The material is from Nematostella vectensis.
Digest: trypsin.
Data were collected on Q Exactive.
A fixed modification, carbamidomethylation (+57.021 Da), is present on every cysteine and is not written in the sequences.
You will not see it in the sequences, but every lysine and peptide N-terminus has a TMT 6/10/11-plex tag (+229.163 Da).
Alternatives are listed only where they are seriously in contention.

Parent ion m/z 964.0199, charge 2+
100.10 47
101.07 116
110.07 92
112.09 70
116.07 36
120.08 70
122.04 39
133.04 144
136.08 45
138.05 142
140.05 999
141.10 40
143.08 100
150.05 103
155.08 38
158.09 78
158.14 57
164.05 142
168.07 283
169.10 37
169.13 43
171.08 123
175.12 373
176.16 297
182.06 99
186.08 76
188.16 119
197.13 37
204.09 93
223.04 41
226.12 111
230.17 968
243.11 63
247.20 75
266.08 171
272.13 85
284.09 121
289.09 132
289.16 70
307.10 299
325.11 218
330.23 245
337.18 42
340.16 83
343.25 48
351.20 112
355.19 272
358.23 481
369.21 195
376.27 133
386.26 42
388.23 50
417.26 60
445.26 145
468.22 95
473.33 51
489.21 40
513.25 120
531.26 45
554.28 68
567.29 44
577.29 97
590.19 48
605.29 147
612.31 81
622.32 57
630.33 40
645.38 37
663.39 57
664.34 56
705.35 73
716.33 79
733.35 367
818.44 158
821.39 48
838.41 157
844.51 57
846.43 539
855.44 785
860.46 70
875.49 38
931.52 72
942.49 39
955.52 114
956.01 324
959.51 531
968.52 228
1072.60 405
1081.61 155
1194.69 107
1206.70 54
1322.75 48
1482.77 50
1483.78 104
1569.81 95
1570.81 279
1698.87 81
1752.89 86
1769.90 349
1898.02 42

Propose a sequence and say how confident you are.
QSCQLIIPQNQVNR [99%]

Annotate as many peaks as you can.
230.17 [tag ion], 855.44 [y7], 846.43 [b5], 959.51 [b6], 358.23 [b1], 1072.60 [b7], 175.12 [y1], 733.35 [b4], 330.23 [a1], 968.52 [y8], 818.44 [a5], 838.41 [y7-NH3], 1081.61 [y9], 605.29 [b3], 445.26 [b2], 133.04 [Imm-C(cam)], 101.07 [Imm-Q], 1194.69 [y10], 577.29 [a3], 468.22 [int. PQNQ], 1569.81 [y13], 272.13 [y2-NH3], 340.16 [int. PQN], 158.09 [y1-NH3], 705.35 [a4], 931.52 [a6], 112.09 [Imm-R-NH3], 289.16 [y2], 417.26 [a2], 388.23 [y3], 1482.77 [y12], 1322.75 [y11], 567.29 [int. PQNQV], 489.21 [int. SCQL], 630.33 [y5], 942.49 [b6-NH3]

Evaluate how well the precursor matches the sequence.
The calculated m/z is 964.0227, so the error is -2.9 ppm.

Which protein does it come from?
Rab GDP dissociation inhibitor (NEMVEDRAFT_v1g194646, A7SXV1), residues 321 to 334.